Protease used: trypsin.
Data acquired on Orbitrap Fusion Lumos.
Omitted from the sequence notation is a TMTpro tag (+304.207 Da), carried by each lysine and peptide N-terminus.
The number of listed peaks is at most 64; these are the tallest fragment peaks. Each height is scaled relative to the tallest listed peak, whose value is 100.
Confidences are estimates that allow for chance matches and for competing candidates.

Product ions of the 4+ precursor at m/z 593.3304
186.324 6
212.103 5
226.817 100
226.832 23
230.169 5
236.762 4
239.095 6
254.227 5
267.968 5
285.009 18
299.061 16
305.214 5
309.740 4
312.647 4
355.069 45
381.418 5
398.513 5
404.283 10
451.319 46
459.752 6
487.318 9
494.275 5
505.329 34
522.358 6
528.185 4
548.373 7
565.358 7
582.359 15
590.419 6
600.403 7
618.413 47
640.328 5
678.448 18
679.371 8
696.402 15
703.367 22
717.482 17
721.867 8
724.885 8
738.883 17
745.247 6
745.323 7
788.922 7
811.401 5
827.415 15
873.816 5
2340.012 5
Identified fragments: 451.319 y1 +K | 582.359 y2 +M | 696.402 y3 +N | 721.867 y9++ | 827.415 y11++ +PN | 404.283 b1 +V | 505.329 b2 +T | 618.413 b3 +L | 717.482 b4 +V | 679.371 y3-NH3 | 487.318 b2-H2O | 600.403 b3-H2O | 590.419 a3 | 305.214 tag ion
Sequence: VTLVPNYYEAVVNMK, carrying a sodium ion in place of a proton (+21.982 Da) at an undetermined site [90%]
Taxon: Bdellovibrio bacteriovorus | Observed mass: 2369.292 Da